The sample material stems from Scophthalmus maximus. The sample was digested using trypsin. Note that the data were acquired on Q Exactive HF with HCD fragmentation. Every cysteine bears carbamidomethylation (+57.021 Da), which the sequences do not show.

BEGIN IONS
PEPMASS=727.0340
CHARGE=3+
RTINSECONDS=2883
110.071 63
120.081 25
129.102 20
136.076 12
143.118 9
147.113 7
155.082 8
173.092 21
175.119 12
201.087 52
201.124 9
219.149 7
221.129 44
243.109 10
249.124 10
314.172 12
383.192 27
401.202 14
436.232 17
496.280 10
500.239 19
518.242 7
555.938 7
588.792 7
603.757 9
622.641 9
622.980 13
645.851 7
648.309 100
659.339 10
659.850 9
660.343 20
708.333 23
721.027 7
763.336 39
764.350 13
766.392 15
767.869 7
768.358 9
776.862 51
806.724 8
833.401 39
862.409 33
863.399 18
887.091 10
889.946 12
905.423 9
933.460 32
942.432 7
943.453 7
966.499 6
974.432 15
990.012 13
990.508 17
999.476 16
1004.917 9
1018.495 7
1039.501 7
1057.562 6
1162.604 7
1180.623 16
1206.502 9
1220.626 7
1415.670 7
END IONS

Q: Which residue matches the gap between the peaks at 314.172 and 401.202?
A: Measured gap 87.030 versus residue mass 87.032: a match to serine (S).

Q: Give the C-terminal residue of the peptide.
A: Residue: arginine (R).

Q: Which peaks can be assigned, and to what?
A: y5 (648.309), imm(H) (110.071), b2 (201.087), y13^2+ (776.862), y14^2+ (833.401), y6 (763.336), y7 (862.409), y16^2+ (933.460), b4-H2O (383.192), imm(F) (120.081), y12^2+ (708.333), a2 (173.092), y17^3+ (660.343), y8^2+ (500.239), y3 (436.232), y17^2+ iso1 (990.508), b11 (1180.623), y8 (999.476), b14^2+ (766.392), b4 (401.202), y16^3+ iso1 (622.980), y17^2+ (990.012), y15^2+ (889.946), b3 (314.172), y1 (175.119), b12^2+ (659.339), b5-H2O (496.280), y16^3+ (622.641), y13-NH3^2+ (768.358), internal LS (201.124), y12 (1415.670), p-H2O^3+ (721.027), b11-H2O (1162.604), y13-H2O^2+ (767.869), b9 (966.499)

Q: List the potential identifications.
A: AELSILHSDTLHVDPDNFR - firm